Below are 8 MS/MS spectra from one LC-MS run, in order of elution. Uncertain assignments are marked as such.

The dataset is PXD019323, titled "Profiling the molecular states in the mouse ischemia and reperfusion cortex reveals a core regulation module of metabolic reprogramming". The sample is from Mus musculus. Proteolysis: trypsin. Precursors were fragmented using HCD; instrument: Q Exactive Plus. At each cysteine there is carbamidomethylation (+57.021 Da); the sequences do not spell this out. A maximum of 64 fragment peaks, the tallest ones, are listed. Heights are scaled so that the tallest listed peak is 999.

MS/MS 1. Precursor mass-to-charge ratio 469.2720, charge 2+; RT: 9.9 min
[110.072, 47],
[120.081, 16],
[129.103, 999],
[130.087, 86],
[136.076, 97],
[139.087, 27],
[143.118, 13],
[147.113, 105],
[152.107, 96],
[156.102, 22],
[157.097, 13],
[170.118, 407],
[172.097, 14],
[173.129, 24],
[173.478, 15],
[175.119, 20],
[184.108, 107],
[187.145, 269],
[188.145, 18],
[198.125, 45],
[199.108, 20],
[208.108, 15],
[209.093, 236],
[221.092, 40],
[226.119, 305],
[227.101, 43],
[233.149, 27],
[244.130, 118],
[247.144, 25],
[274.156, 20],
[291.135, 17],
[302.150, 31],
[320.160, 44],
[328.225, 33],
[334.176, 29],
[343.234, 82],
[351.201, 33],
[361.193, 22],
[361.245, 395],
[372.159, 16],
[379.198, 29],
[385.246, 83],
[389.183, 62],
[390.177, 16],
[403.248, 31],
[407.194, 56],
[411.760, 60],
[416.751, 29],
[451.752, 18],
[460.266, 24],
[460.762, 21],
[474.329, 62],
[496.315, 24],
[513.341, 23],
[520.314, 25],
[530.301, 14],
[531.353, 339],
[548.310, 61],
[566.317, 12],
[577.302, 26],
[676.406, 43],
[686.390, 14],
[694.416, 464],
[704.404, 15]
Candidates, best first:
1. DKYGIK(hib)K (60%)
2. DKYGLK(hib)K (30%)
Fragment annotation (top candidate):
[110.072, 47] "?",
[120.081, 16] "?",
[129.103, 999] "y_1-H2O",
[130.087, 86] "y_1-NH3",
[136.076, 97] "imm(Y)",
[139.087, 27] "?",
[143.118, 13] "?",
[147.113, 105] "y_1",
[152.107, 96] "?",
[156.102, 22] "?",
[157.097, 13] "?",
[170.118, 407] "?",
[172.097, 14] "?",
[173.129, 24] "?",
[173.478, 15] "?",
[175.119, 20] "?",
[184.108, 107] "?",
[187.145, 269] "?",
[188.145, 18] "?",
[198.125, 45] "?",
[199.108, 20] "?",
[208.108, 15] "?",
[209.093, 236] "?",
[221.092, 40] "internal YG",
[226.119, 305] "b_2-H2O",
[227.101, 43] "b_2-NH3",
[233.149, 27] "?",
[244.130, 118] "b_2",
[247.144, 25] "?",
[274.156, 20] "?",
[291.135, 17] "?",
[302.150, 31] "?",
[320.160, 44] "?",
[328.225, 33] "internal IK(hib)",
[334.176, 29] "internal YGI",
[343.234, 82] "y_2-H2O",
[351.201, 33] "?",
[361.193, 22] "?",
[361.245, 395] "y_2",
[372.159, 16] "?",
[379.198, 29] "a_3",
[385.246, 83] "internal GIK(hib)",
[389.183, 62] "b_3-H2O",
[390.177, 16] "?",
[403.248, 31] "y_6-NH3^2",
[407.194, 56] "b_3",
[411.760, 60] "y_6^2",
[416.751, 29] "?",
[451.752, 18] "?",
[460.266, 24] "precursor-H2O^2",
[460.762, 21] "precursor-NH3^2",
[474.329, 62] "y_3",
[496.315, 24] "?",
[513.341, 23] "y_4-H2O",
[520.314, 25] "?",
[530.301, 14] "?",
[531.353, 339] "y_4",
[548.310, 61] "internal YGIK(hib)",
[566.317, 12] "?",
[577.302, 26] "b_5",
[676.406, 43] "?",
[686.390, 14] "?",
[694.416, 464] "y_5",
[704.404, 15] "?"

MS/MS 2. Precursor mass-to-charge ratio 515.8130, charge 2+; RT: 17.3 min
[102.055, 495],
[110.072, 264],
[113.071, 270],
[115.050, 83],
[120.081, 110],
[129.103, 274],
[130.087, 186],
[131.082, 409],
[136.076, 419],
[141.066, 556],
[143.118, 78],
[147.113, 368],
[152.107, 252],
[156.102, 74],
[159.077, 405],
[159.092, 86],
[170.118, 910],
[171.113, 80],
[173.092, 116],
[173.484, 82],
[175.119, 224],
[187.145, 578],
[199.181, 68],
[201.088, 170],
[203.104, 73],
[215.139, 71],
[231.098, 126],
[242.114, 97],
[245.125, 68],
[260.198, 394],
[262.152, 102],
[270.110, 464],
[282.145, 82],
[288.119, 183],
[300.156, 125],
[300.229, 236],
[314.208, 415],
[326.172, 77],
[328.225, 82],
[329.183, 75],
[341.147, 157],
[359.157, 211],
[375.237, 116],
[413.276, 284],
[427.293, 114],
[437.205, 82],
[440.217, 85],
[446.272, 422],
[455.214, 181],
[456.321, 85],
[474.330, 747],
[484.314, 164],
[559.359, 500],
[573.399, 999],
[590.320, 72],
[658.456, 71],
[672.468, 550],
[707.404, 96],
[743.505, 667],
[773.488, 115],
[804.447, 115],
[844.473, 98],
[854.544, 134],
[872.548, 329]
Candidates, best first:
1. GTEAVVK(hib)IK (90%)
Intensity explained: 62%; Taxon: Mus musculus; Residues whose order the peaks leave open: G1-T2
Fragment annotation:
[102.055, 495] "imm(E)",
[110.072, 264] "?",
[113.071, 270] "?",
[115.050, 83] "?",
[120.081, 110] "?",
[129.103, 274] "y_1-H2O",
[130.087, 186] "y_1-NH3",
[131.082, 409] "a_2",
[136.076, 419] "?",
[141.066, 556] "b_2-H2O",
[143.118, 78] "internal AV-CO",
[147.113, 368] "y_1",
[152.107, 252] "?",
[156.102, 74] "?",
[159.077, 405] "b_2",
[159.092, 86] "?",
[170.118, 910] "?",
[171.113, 80] "internal AV",
[173.092, 116] "internal EA-CO",
[173.484, 82] "?",
[175.119, 224] "?",
[187.145, 578] "?",
[199.181, 68] "?",
[201.088, 170] "internal EA",
[203.104, 73] "internal TE-CO",
[215.139, 71] "?",
[231.098, 126] "internal TE",
[242.114, 97] "?",
[245.125, 68] "?",
[260.198, 394] "y_2",
[262.152, 102] "?",
[270.110, 464] "b_3-H2O",
[282.145, 82] "internal EAV-H2O",
[288.119, 183] "b_3",
[300.156, 125] "internal EAV",
[300.229, 236] "?",
[314.208, 415] "internal VK(hib)",
[326.172, 77] "?",
[328.225, 82] "y_5-NH3^2",
[329.183, 75] "?",
[341.147, 157] "b_4-H2O",
[359.157, 211] "b_4",
[375.237, 116] "?",
[413.276, 284] "internal VVK(hib)",
[427.293, 114] "internal VK(hib)I",
[437.205, 82] "?",
[440.217, 85] "b_5-H2O",
[446.272, 422] "?",
[455.214, 181] "?",
[456.321, 85] "y_3-H2O",
[474.330, 747] "y_3",
[484.314, 164] "internal AVVK(hib)",
[559.359, 500] "?",
[573.399, 999] "y_4",
[590.320, 72] "?",
[658.456, 71] "?",
[672.468, 550] "y_5",
[707.404, 96] "?",
[743.505, 667] "y_6",
[773.488, 115] "?",
[804.447, 115] "?",
[844.473, 98] "?",
[854.544, 134] "y_7-H2O",
[872.548, 329] "y_7"

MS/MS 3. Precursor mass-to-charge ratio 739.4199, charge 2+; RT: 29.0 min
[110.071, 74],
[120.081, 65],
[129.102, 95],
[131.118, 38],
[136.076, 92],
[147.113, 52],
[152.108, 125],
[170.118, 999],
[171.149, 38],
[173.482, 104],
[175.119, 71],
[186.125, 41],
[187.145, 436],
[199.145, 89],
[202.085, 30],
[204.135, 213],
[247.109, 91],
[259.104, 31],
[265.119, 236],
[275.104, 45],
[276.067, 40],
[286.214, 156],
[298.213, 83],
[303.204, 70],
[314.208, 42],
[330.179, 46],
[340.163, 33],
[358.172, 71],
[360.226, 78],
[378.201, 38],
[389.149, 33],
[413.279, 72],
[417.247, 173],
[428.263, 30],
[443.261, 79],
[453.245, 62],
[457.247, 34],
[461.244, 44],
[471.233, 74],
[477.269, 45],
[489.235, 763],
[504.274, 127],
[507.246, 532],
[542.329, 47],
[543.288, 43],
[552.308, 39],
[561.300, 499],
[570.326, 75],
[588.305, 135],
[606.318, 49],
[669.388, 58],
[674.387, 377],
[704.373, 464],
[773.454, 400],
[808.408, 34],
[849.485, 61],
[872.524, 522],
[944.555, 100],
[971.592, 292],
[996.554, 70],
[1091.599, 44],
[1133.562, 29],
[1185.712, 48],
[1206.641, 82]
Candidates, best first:
1. EYK(hib)VVVLGSGGVGK (90%)
Intensity explained: 58%; Residues whose order the peaks leave open: E1-K3, G8-S9
Fragment annotation:
[110.071, 74] "?",
[120.081, 65] "?",
[129.102, 95] "y_1-H2O",
[131.118, 38] "?",
[136.076, 92] "imm(Y)",
[147.113, 52] "y_1",
[152.108, 125] "?",
[170.118, 999] "?",
[171.149, 38] "internal VV-CO",
[173.482, 104] "?",
[175.119, 71] "?",
[186.125, 41] "y_2-H2O",
[187.145, 436] "?",
[199.145, 89] "internal VV",
[202.085, 30] "internal GSG",
[204.135, 213] "y_2",
[247.109, 91] "?",
[259.104, 31] "internal GSGG",
[265.119, 236] "a_2",
[275.104, 45] "b_2-H2O",
[276.067, 40] "?",
[286.214, 156] "internal K(hib)V-CO",
[298.213, 83] "internal VVV",
[303.204, 70] "y_3",
[314.208, 42] "internal K(hib)V",
[330.179, 46] "?",
[340.163, 33] "?",
[358.172, 71] "?",
[360.226, 78] "y_4",
[378.201, 38] "internal YK(hib)",
[389.149, 33] "?",
[413.279, 72] "internal K(hib)VV",
[417.247, 173] "y_5",
[428.263, 30] "?",
[443.261, 79] "?",
[453.245, 62] "?",
[457.247, 34] "?",
[461.244, 44] "?",
[471.233, 74] "?",
[477.269, 45] "internal YK(hib)V",
[489.235, 763] "b_3-H2O",
[504.274, 127] "?",
[507.246, 532] "b_3",
[542.329, 47] "?",
[543.288, 43] "y_7-H2O",
[552.308, 39] "?",
[561.300, 499] "y_7",
[570.326, 75] "?",
[588.305, 135] "b_4-H2O",
[606.318, 49] "b_4",
[669.388, 58] "?",
[674.387, 377] "y_8",
[704.373, 464] "?",
[773.454, 400] "y_9",
[808.408, 34] "?",
[849.485, 61] "?",
[872.524, 522] "y_10",
[944.555, 100] "?",
[971.592, 292] "y_11",
[996.554, 70] "?",
[1091.599, 44] "?",
[1133.562, 29] "?",
[1185.712, 48] "?",
[1206.641, 82] "?"

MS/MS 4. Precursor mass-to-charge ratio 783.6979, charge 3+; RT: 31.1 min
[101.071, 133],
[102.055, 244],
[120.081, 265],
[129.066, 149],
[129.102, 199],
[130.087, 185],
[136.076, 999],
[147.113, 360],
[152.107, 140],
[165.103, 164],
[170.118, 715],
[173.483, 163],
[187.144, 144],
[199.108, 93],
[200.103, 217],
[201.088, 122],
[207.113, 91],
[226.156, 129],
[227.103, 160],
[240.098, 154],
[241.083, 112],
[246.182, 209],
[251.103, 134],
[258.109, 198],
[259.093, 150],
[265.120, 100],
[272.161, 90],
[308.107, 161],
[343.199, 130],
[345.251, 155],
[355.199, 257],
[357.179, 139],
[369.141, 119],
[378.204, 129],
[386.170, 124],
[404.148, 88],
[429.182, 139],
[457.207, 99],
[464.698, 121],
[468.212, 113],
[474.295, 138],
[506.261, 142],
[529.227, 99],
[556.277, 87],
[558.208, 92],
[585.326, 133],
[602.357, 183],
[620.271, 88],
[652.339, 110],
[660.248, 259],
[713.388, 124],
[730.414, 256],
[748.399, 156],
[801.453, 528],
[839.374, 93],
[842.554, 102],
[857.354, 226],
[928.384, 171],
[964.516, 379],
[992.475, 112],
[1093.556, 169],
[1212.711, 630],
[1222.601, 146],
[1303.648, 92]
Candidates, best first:
1. FCDYGK(hib)AAGAEEYAQQEVVK (90%)
Intensity explained: 62%; Taxon: Mus musculus; Residues whose order the peaks leave open: F1-C2, D3-K6, A8-A10
Fragment annotation:
[101.071, 133] "imm(Q)",
[102.055, 244] "imm(E)",
[120.081, 265] "imm(F)",
[129.066, 149] "internal AG",
[129.102, 199] "y_1-H2O",
[130.087, 185] "y_1-NH3",
[136.076, 999] "imm(Y)",
[147.113, 360] "y_1",
[152.107, 140] "?",
[165.103, 164] "?",
[170.118, 715] "?",
[173.483, 163] "?",
[187.144, 144] "?",
[199.108, 93] "?",
[200.103, 217] "internal AQ",
[201.088, 122] "internal AE",
[207.113, 91] "?",
[226.156, 129] "?",
[227.103, 160] "?",
[240.098, 154] "internal QE-H2O",
[241.083, 112] "internal EE-H2O",
[246.182, 209] "y_2",
[251.103, 134] "?",
[258.109, 198] "internal QE",
[259.093, 150] "internal EE",
[265.120, 100] "?",
[272.161, 90] "internal GK(hib)",
[308.107, 161] "b_2",
[343.199, 130] "internal GK(hib)A",
[345.251, 155] "y_3",
[355.199, 257] "?",
[357.179, 139] "internal QEV",
[369.141, 119] "?",
[378.204, 129] "?",
[386.170, 124] "internal QQE",
[404.148, 88] "?",
[429.182, 139] "b_6^2",
[457.207, 99] "internal AQQE",
[464.698, 121] "b_7^2",
[468.212, 113] "?",
[474.295, 138] "y_4",
[506.261, 142] "internal YGK(hib)A",
[529.227, 99] "?",
[556.277, 87] "?",
[558.208, 92] "?",
[585.326, 133] "y_5-NH3",
[602.357, 183] "y_5",
[620.271, 88] "?",
[652.339, 110] "?",
[660.248, 259] "?",
[713.388, 124] "y_6-NH3",
[730.414, 256] "y_6",
[748.399, 156] "?",
[801.453, 528] "y_7",
[839.374, 93] "?",
[842.554, 102] "?",
[857.354, 226] "b_6",
[928.384, 171] "b_7",
[964.516, 379] "y_8",
[992.475, 112] "?",
[1093.556, 169] "y_9",
[1212.711, 630] "?",
[1222.601, 146] "y_10",
[1303.648, 92] "?"

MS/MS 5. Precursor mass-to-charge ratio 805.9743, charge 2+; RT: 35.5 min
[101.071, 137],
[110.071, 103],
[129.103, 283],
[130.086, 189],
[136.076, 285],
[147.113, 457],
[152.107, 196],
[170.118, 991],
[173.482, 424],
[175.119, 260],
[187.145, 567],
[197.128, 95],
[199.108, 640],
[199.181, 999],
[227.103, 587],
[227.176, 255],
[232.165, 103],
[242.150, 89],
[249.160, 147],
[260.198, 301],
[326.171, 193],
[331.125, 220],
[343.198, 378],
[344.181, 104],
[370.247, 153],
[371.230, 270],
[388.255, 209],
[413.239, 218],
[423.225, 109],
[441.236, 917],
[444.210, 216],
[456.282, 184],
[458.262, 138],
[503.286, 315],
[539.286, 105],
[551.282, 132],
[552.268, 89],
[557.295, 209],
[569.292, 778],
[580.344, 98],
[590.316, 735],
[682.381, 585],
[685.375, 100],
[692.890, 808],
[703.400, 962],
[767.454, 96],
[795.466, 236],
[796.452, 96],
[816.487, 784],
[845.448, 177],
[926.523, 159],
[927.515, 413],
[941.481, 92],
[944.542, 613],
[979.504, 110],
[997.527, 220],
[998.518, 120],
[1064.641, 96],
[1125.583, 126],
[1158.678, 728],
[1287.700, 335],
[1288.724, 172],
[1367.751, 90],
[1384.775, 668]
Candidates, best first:
1. LIPEK(hib)QILSDQLK (90%)
Intensity explained: 71%; Taxon: Mus musculus; Residues whose order the peaks leave open: P3-E4
Fragment annotation:
[101.071, 137] "imm(Q)",
[110.071, 103] "?",
[129.103, 283] "y_1-H2O",
[130.086, 189] "y_1-NH3",
[136.076, 285] "?",
[147.113, 457] "y_1",
[152.107, 196] "?",
[170.118, 991] "?",
[173.482, 424] "?",
[175.119, 260] "?",
[187.145, 567] "?",
[197.128, 95] "?",
[199.108, 640] "internal PE-CO",
[199.181, 999] "a_2",
[227.103, 587] "internal PE",
[227.176, 255] "b_2",
[232.165, 103] "?",
[242.150, 89] "internal QI",
[249.160, 147] "?",
[260.198, 301] "y_2",
[326.171, 193] "internal EK(hib)-H2O",
[331.125, 220] "internal SDQ",
[343.198, 378] "y_6-H2O^2",
[344.181, 104] "internal EK(hib)",
[370.247, 153] "y_3-H2O",
[371.230, 270] "y_3-NH3",
[388.255, 209] "y_3",
[413.239, 218] "?",
[423.225, 109] "internal PEK(hib)-H2O",
[441.236, 917] "internal PEK(hib)",
[444.210, 216] "internal LSDQ",
[456.282, 184] "internal K(hib)QI",
[458.262, 138] "?",
[503.286, 315] "y_4",
[539.286, 105] "?",
[551.282, 132] "?",
[552.268, 89] "?",
[557.295, 209] "?",
[569.292, 778] "internal PEK(hib)Q",
[580.344, 98] "?",
[590.316, 735] "y_5",
[682.381, 585] "internal PEK(hib)QI",
[685.375, 100] "?",
[692.890, 808] "y_11^2",
[703.400, 962] "y_6",
[767.454, 96] "?",
[795.466, 236] "b_6",
[796.452, 96] "?",
[816.487, 784] "y_7",
[845.448, 177] "?",
[926.523, 159] "y_8-H2O",
[927.515, 413] "y_8-NH3",
[941.481, 92] "?",
[944.542, 613] "y_8",
[979.504, 110] "?",
[997.527, 220] "?",
[998.518, 120] "?",
[1064.641, 96] "?",
[1125.583, 126] "?",
[1158.678, 728] "y_9",
[1287.700, 335] "?",
[1288.724, 172] "?",
[1367.751, 90] "y_11-NH3",
[1384.775, 668] "y_11"

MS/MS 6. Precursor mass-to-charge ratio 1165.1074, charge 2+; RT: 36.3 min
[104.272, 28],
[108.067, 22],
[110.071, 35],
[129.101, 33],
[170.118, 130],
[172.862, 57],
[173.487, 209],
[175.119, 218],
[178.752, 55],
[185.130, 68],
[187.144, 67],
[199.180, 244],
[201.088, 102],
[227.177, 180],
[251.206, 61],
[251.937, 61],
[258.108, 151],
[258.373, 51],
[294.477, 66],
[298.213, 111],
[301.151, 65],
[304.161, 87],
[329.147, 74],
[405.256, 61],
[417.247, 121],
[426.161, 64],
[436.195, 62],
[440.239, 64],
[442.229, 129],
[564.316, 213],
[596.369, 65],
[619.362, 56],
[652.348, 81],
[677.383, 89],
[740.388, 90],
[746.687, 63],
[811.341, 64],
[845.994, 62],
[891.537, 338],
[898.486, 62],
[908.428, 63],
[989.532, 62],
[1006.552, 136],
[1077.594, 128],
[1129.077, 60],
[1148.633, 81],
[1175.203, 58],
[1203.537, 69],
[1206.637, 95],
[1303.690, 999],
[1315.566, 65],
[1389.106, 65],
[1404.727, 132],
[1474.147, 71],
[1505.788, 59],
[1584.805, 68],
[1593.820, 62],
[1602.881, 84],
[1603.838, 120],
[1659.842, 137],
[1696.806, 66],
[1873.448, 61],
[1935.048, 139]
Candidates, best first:
1. IIAEGAN(deam)GPTTPEADK(hib)IFLER (80%)
2. IIAEGANGPTTPEADK(hib)IFLER selected as M+1 (5%)
Taxon: Mus musculus
Fragment annotation (top candidate):
[104.272, 28] "?",
[108.067, 22] "?",
[110.071, 35] "?",
[129.101, 33] "?",
[170.118, 130] "?",
[172.862, 57] "?",
[173.487, 209] "?",
[175.119, 218] "y_1",
[178.752, 55] "?",
[185.130, 68] "internal IA",
[187.144, 67] "?",
[199.180, 244] "a_2",
[201.088, 102] "internal AE",
[227.177, 180] "b_2",
[251.206, 61] "?",
[251.937, 61] "?",
[258.108, 151] "internal AEG",
[258.373, 51] "?",
[294.477, 66] "?",
[298.213, 111] "b_3",
[301.151, 65] "?",
[304.161, 87] "y_2",
[329.147, 74] "internal AEGA",
[405.256, 61] "?",
[417.247, 121] "y_3",
[426.161, 64] "?",
[436.195, 62] "?",
[440.239, 64] "?",
[442.229, 129] "?",
[564.316, 213] "y_4",
[596.369, 65] "?",
[619.362, 56] "?",
[652.348, 81] "y_10^2",
[677.383, 89] "?",
[740.388, 90] "internal PEADK(hib)I",
[746.687, 63] "?",
[811.341, 64] "?",
[845.994, 62] "?",
[891.537, 338] "y_6",
[898.486, 62] "?",
[908.428, 63] "b_10-NH3",
[989.532, 62] "y_7-NH3",
[1006.552, 136] "y_7",
[1077.594, 128] "y_8",
[1129.077, 60] "?",
[1148.633, 81] "?",
[1175.203, 58] "?",
[1203.537, 69] "?",
[1206.637, 95] "y_9",
[1303.690, 999] "y_10",
[1315.566, 65] "?",
[1389.106, 65] "?",
[1404.727, 132] "y_11",
[1474.147, 71] "?",
[1505.788, 59] "y_12",
[1584.805, 68] "?",
[1593.820, 62] "?",
[1602.881, 84] "?",
[1603.838, 120] "?",
[1659.842, 137] "y_14",
[1696.806, 66] "?",
[1873.448, 61] "?",
[1935.048, 139] "?"

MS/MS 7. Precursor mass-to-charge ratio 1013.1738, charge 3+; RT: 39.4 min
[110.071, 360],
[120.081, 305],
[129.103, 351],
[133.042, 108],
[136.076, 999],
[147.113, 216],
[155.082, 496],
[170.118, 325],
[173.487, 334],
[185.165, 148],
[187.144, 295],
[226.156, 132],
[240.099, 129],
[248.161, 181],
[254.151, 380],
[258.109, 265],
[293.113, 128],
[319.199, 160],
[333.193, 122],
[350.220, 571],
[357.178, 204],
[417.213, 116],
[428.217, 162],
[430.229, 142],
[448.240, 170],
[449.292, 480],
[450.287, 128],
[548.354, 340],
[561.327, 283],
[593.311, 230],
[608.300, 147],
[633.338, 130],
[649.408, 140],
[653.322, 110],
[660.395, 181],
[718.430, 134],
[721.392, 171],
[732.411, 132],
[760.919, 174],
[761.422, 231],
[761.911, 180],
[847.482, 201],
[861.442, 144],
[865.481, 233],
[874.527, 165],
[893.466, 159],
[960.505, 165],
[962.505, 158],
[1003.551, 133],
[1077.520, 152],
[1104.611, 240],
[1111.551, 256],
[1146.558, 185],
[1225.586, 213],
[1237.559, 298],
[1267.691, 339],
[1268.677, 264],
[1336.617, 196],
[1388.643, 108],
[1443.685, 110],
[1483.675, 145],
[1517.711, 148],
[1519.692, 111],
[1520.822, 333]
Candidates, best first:
1. VIHVVTSEMDNYEPGVYTEK(hib)VLEATK (90%)
Intensity explained: 61%; Taxon: Mus musculus; Residues whose order the peaks leave open: V1-H3, S7-E8, M9-D10, P14-V16
Fragment annotation:
[110.071, 360] "imm(H)",
[120.081, 305] "?",
[129.103, 351] "y_1-H2O",
[133.042, 108] "?",
[136.076, 999] "imm(Y)",
[147.113, 216] "y_1",
[155.082, 496] "internal PG",
[170.118, 325] "?",
[173.487, 334] "?",
[185.165, 148] "a_2",
[187.144, 295] "?",
[226.156, 132] "?",
[240.099, 129] "?",
[248.161, 181] "y_2",
[254.151, 380] "internal PGV",
[258.109, 265] "?",
[293.113, 128] "internal YE",
[319.199, 160] "y_3",
[333.193, 122] "?",
[350.220, 571] "b_3",
[357.178, 204] "?",
[417.213, 116] "internal PGVY",
[428.217, 162] "?",
[430.229, 142] "y_4-H2O",
[448.240, 170] "y_4",
[449.292, 480] "b_4",
[450.287, 128] "?",
[548.354, 340] "b_5",
[561.327, 283] "y_5",
[593.311, 230] "?",
[608.300, 147] "?",
[633.338, 130] "?",
[649.408, 140] "b_6",
[653.322, 110] "?",
[660.395, 181] "y_6",
[718.430, 134] "b_7-H2O",
[721.392, 171] "?",
[732.411, 132] "?",
[760.919, 174] "y_13^2",
[761.422, 231] "y_13^2 iso1",
[761.911, 180] "?",
[847.482, 201] "b_8-H2O",
[861.442, 144] "?",
[865.481, 233] "b_8",
[874.527, 165] "y_7",
[893.466, 159] "?",
[960.505, 165] "?",
[962.505, 158] "?",
[1003.551, 133] "y_8",
[1077.520, 152] "?",
[1104.611, 240] "y_9",
[1111.551, 256] "b_10",
[1146.558, 185] "?",
[1225.586, 213] "b_11",
[1237.559, 298] "?",
[1267.691, 339] "y_10",
[1268.677, 264] "?",
[1336.617, 196] "?",
[1388.643, 108] "b_12",
[1443.685, 110] "?",
[1483.675, 145] "?",
[1517.711, 148] "b_13",
[1519.692, 111] "?",
[1520.822, 333] "y_13"

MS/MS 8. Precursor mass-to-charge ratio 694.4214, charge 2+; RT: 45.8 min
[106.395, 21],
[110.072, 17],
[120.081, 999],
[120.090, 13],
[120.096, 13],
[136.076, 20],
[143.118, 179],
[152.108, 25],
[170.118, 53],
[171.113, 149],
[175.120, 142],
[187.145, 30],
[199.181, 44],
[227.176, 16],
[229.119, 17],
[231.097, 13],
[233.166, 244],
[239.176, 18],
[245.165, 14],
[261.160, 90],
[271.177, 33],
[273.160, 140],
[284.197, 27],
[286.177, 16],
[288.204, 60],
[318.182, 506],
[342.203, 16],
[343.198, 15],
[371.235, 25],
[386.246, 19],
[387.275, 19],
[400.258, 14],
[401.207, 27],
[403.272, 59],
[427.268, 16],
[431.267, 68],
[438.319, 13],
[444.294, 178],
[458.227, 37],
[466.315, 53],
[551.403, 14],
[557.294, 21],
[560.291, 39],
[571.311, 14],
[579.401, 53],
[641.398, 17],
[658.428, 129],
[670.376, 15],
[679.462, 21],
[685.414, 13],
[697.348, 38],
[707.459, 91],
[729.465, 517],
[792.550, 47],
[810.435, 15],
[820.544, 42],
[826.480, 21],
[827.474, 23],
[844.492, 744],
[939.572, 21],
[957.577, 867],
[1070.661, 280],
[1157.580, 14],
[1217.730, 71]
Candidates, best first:
1. GLFIIDAK(hib)GVLR (90%)
Intensity explained: 85%; Taxon: Mus musculus; Residues whose order the peaks leave open: G1-L2
Fragment annotation:
[106.395, 21] "?",
[110.072, 17] "?",
[120.081, 999] "imm(F)",
[120.090, 13] "?",
[120.096, 13] "?",
[136.076, 20] "?",
[143.118, 179] "a_2",
[152.108, 25] "?",
[170.118, 53] "?",
[171.113, 149] "b_2",
[175.120, 142] "y_1",
[187.145, 30] "?",
[199.181, 44] "internal II-CO",
[227.176, 16] "internal II",
[229.119, 17] "internal ID",
[231.097, 13] "?",
[233.166, 244] "internal LF-CO",
[239.176, 18] "?",
[245.165, 14] "?",
[261.160, 90] "internal LF",
[271.177, 33] "y_2-NH3",
[273.160, 140] "?",
[284.197, 27] "?",
[286.177, 16] "internal AK(hib)",
[288.204, 60] "y_2",
[318.182, 506] "b_3",
[342.203, 16] "internal IID",
[343.198, 15] "internal AK(hib)G",
[371.235, 25] "?",
[386.246, 19] "?",
[387.275, 19] "y_3",
[400.258, 14] "?",
[401.207, 27] "internal DAK(hib)",
[403.272, 59] "a_4",
[427.268, 16] "y_4-NH3",
[431.267, 68] "b_4",
[438.319, 13] "?",
[444.294, 178] "y_4",
[458.227, 37] "internal DAK(hib)G",
[466.315, 53] "?",
[551.403, 14] "?",
[557.294, 21] "?",
[560.291, 39] "?",
[571.311, 14] "?",
[579.401, 53] "?",
[641.398, 17] "y_5-NH3",
[658.428, 129] "y_5",
[670.376, 15] "?",
[679.462, 21] "?",
[685.414, 13] "precursor-H2O^2",
[697.348, 38] "?",
[707.459, 91] "?",
[729.465, 517] "y_6",
[792.550, 47] "?",
[810.435, 15] "?",
[820.544, 42] "?",
[826.480, 21] "y_7-H2O",
[827.474, 23] "?",
[844.492, 744] "y_7",
[939.572, 21] "y_8-H2O",
[957.577, 867] "y_8",
[1070.661, 280] "y_9",
[1157.580, 14] "?",
[1217.730, 71] "y_10"